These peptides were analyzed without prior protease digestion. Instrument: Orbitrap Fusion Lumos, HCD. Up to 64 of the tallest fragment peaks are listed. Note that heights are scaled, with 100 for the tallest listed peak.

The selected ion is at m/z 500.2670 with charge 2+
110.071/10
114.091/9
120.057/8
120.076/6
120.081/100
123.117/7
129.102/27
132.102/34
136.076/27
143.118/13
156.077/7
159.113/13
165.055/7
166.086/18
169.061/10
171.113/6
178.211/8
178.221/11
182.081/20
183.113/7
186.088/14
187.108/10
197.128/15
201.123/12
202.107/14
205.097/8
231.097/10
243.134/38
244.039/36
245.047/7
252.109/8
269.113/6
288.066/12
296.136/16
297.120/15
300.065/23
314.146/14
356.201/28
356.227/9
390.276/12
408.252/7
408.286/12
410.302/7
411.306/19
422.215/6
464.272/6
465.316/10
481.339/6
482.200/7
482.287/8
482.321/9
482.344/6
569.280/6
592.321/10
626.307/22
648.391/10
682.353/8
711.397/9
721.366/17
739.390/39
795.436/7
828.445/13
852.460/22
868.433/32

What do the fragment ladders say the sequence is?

The precursor at m/z 500.2670, charge 2+, has a neutral mass of 998.519 Da.

y ladder as read from the C-terminus, with water plus a proton (19.018) as the base:
y1 132.102: +113.084 = L/I
y(n) 682.353: +550.251 = a gap, left open
y(n) 795.436: +113.083 = L/I
y(n) 852.460: +57.024 = G
From the last y ion up to MH+: 147.07 = F

For the b series, read from the N-terminus and start from a proton (1.007):
b2 205.097: +204.090 = a gap that could be F + G
b(n) 569.280: +364.183 = a gap, left open
b(n) 626.307: +57.027 = G
b(n) 739.390: +113.083 = L/I
b(n) 868.433: +129.043 = E
Subtracting water and the last b ion from MH+: 113.08 = L/I

The complement of y 682.353 lies 251.10 from b 569.280: a gap that could be H + N

That gives FGL{251.10}GLEL; these steps do not settle the rest. I and L are not distinguished.

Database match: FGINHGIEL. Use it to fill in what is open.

NH accounts for the 251.10 gap (calc. 251.102).
Peptide mass: 998.519 Da (calculated).

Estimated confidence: 0.99
Ions assigned: [(120.081, "imm. F"), (739.390, "b7+"), (243.134, "y2-H2O+"), (132.102, "y1+"), (868.433, "b8+"), (852.460, "y8+"), (626.307, "b6+"), (110.071, "imm. H"), (711.397, "a7+"), (114.091, "y1-H2O+"), (682.353, "y6+"), (205.097, "b2+"), (795.436, "y7+"), (422.215, "GINH internal"), (569.280, "b5+")]